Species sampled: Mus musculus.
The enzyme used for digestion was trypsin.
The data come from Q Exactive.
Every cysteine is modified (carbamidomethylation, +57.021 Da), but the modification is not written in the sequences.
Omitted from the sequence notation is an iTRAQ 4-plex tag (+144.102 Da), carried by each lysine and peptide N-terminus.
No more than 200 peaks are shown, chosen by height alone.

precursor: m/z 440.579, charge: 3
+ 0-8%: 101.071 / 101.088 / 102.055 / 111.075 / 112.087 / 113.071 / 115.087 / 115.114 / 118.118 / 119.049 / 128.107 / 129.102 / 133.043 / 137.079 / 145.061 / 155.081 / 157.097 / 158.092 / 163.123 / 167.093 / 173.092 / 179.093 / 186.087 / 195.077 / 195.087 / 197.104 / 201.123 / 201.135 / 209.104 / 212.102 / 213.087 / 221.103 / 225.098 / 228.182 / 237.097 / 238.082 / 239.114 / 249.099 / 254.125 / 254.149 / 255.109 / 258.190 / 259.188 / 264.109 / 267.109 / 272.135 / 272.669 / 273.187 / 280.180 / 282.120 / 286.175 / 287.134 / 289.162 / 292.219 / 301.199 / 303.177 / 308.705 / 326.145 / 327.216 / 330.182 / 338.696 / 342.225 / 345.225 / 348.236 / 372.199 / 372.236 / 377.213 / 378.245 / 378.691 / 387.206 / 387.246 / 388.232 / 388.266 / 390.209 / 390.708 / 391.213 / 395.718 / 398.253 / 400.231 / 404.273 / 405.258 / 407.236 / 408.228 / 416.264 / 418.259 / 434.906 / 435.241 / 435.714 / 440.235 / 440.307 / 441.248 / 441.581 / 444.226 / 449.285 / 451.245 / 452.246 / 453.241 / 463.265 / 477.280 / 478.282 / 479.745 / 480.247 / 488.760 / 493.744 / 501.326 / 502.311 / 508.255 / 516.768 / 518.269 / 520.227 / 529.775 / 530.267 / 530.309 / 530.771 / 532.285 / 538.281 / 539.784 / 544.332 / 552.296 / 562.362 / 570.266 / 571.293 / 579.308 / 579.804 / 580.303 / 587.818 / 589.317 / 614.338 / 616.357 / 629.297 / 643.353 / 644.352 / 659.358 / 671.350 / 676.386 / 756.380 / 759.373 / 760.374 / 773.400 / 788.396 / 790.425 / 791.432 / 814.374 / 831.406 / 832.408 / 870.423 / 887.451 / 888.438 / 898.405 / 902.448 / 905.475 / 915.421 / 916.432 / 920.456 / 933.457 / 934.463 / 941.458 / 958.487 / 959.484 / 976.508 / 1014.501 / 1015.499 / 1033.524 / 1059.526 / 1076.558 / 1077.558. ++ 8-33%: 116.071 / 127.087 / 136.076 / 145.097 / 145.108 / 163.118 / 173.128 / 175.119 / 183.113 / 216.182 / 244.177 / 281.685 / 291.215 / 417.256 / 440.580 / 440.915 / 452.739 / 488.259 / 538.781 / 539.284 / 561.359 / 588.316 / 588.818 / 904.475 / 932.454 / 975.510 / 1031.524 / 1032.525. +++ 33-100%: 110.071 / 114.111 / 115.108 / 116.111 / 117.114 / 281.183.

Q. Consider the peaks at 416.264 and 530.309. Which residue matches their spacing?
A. Spacing 114.045 -> asparagine (N), residue mass 114.043.

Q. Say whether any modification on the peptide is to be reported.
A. No modification to report.

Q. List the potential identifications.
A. VTANNDKNR, 99%

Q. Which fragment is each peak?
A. 112.09 R-NH3 immonium, 114.11 reporter, 115.11 reporter, 115.11 reporter, 116.11 reporter, 117.11 reporter, 118.12 reporter isotope, 145.11 whole tag, 158.09 y1-NH3, 175.12 y1, 216.18 a1, 244.18 b1, 272.14 y2-NH3, 272.67 y3-NH3++, 281.18 y3++, 281.69 y3++ isotope, 287.13 TAN internal, 289.16 y2, 327.22 b2-H2O, 330.18 y4-NH3++, 338.70 y4++, 345.23 b2, 387.21 y5-NH3++, 388.27 a3, 395.72 y5++, 398.25 b3-H2O, 416.26 b3, 434.91 precursor-NH3+++, 435.24 precursor-NH3+++ isotope, 440.58 precursor+++, 440.92 precursor+++ isotope, 441.25 precursor+++ 2nd isotope, 441.58 precursor+++ 3rd isotope, 444.23 y6-NH3++, 452.74 y6++, 453.24 y6++ isotope, 479.75 y7-NH3++, 480.25 y7-NH3++ isotope, 488.26 y7++, 488.76 y7++ isotope, 502.31 a4, 529.78 y8-H2O++, 530.27 y8-NH3++, 530.31 b4, 530.77 y8-NH3++ isotope, 538.78 y8++, 539.28 y8++ isotope, 539.78 y8++ 2nd isotope, 544.33 y3-NH3, 561.36 y3, 562.36 y3 isotope, 616.36 a5, 644.35 b5, 659.36 y4-NH3, 676.39 y4, 759.37 b6, 773.40 y5-NH3, 790.43 y5, 791.43 y5 isotope, 887.45 y6-NH3, 904.48 y6, 905.48 y6 isotope, 958.49 y7-NH3, 959.48 y7-NH3 isotope, 975.51 y7, 976.51 y7 isotope, 1059.53 y8-NH3, 1076.56 y8, 1077.56 y8 isotope